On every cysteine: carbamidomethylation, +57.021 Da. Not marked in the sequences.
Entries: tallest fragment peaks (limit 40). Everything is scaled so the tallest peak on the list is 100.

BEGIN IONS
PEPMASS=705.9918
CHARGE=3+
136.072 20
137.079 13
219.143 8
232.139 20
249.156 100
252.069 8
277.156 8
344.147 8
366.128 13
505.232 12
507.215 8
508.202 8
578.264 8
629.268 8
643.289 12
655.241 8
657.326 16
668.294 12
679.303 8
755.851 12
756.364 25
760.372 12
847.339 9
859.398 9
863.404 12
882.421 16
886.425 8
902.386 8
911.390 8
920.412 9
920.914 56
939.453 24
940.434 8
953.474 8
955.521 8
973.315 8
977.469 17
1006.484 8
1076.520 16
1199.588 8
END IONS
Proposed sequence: YIDDVFTEGHGTLYASDGR
How sure: 0.99
Share of listed intensity explained: 43%
Bonds covered: 9 of 18
Protein match: NADPH:quinone oxidoreductase MdaB (mdaB, P0AEY7)
Residues: 81-99
Species: Escherichia coli
Marked peaks: y2+ 232.139; a2+ 249.156; b2+ 277.156; int. IDD 344.147; y5+ 505.232; b4+ 507.215; y6+ 668.294; y14++ 755.851; y8+ 882.421; y17-H2O++ 911.390; y17++ 920.412; y9+ 939.453; y10+ 1076.520

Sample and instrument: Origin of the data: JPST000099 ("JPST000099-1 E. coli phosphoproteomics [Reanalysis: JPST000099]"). Sample species: Escherichia coli. Recorded for this sample: extract: phosphopeptide enrichment. The digesting enzyme was trypsin. Tandem mass spectra were obtained on TripleTOF 5600.